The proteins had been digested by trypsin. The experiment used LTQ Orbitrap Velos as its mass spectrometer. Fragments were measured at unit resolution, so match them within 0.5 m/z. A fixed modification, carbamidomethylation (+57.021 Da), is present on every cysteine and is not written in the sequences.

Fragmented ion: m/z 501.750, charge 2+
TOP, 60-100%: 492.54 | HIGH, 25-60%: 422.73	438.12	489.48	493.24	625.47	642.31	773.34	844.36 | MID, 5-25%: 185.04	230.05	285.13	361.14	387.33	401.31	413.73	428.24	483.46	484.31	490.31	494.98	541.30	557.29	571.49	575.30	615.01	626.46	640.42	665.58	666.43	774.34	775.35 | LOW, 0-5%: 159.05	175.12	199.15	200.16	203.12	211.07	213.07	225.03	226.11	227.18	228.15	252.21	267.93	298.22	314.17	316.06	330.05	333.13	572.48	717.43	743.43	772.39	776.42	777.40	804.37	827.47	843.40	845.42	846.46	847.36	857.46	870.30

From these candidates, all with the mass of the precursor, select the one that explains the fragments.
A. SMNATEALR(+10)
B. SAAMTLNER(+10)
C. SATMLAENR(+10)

B = SAAMTLNER(+10). Matched b and y ion counts: 3 for A, 13 for B and 7 for C.

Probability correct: 0.99
Explained peaks: 159.05: b2; 185.04: y1; 230.05: b3; 314.17: y2; 333.13: a4; 361.14: b4; 387.33: y6++; 413.73: y7-H2O++; 422.73: y7++; 428.24: y3; 492.54: prec-H2O++; 541.30: y4; 557.29: b6-H2O; 575.30: b6; 642.31: y5; 773.34: y6; 774.34: y6 isotope; 827.47: y7-NH3; 844.36: y7; 845.42: y7 isotope